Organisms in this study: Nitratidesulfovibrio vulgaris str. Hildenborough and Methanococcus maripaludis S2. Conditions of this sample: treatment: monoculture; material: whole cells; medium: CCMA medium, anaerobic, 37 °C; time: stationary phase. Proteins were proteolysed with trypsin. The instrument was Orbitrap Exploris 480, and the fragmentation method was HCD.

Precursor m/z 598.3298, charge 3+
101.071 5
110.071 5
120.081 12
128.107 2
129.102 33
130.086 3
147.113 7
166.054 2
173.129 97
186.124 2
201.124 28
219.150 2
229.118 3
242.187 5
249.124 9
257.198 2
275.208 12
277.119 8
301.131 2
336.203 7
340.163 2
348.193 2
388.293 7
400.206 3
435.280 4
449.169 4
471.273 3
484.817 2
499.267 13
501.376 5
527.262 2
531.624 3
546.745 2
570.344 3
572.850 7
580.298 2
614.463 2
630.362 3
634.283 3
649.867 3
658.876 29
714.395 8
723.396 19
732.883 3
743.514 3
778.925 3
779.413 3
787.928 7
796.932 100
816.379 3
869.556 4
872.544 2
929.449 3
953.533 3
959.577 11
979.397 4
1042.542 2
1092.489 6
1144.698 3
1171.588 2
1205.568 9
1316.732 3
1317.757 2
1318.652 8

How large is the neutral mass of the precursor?
It is 1791.968 Da, since (m/z − 1.00728) × 3 gives that value.

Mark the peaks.
y1 +K (147.113); y2 +K (275.208); y3 +I (388.293); y4 +I (501.376); y5 +I (614.463); y6 +E (743.514); y7 +E (872.544); y8 +S (959.577); y10 +GK (1144.698); y10++ (572.850); y11++ +D (630.362); y12 +G (1316.732); y12++ (658.876); y13++ +E (723.396); y14++ +F (796.932); y14+++ (531.624); b2 +TV (201.124); b3 +F (348.193); y1-H2O (129.102); y1-NH3 (130.086); y2-H2O (257.198); y12-H2O++ (649.867); y13-H2O++ (714.395); y14-H2O++ (787.928); b8-H2O (816.379); a2 (173.129); internal GK (186.124); internal IK (242.187); internal FE-CO (249.124); internal FE (277.119); internal FEGD (449.169); imm F (120.081)

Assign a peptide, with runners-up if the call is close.
TVFEGDGKSEEIIIKK [99%]